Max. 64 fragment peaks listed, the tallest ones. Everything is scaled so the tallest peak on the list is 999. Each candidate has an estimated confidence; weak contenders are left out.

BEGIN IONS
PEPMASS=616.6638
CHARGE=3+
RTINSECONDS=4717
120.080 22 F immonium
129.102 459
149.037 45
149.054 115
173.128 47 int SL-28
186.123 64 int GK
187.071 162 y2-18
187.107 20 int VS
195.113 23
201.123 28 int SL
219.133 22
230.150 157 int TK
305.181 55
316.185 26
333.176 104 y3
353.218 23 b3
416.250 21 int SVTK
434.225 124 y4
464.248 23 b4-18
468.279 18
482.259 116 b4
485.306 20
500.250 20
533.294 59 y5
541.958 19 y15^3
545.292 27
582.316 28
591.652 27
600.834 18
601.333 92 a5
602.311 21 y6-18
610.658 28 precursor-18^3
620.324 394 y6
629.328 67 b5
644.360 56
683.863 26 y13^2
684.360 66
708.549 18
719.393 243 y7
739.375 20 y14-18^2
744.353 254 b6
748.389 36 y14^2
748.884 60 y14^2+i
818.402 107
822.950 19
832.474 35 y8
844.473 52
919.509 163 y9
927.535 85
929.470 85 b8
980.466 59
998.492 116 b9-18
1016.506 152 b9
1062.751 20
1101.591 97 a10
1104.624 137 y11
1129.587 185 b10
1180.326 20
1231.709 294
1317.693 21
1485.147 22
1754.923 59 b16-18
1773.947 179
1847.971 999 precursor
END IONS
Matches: {"[Gln->pyro-Glu]-QLKEFDGKSLVSVTKEG": "99%"}
Modified residues: cyclisation to pyroglutamate on the N-terminus; Chemical formula: C82H134N20O28; Calculated mass: 1846.9676 Da; Precursor error: +1.0 ppm; Observed mass: 1846.970 Da

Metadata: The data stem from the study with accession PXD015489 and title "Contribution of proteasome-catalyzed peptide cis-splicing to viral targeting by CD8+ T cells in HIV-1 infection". Sample from Homo sapiens. The sample: strain: CD4.221 HLA-C*03:03 transfectant; material: B cell line cells; treatment: HIV-1 NL4-3 infection; extract: HLA class I-bound peptides (W6/32 immunoprecipitation). Protease digestion: not performed. The mass spectrometer used for acquisition was Orbitrap Fusion Lumos.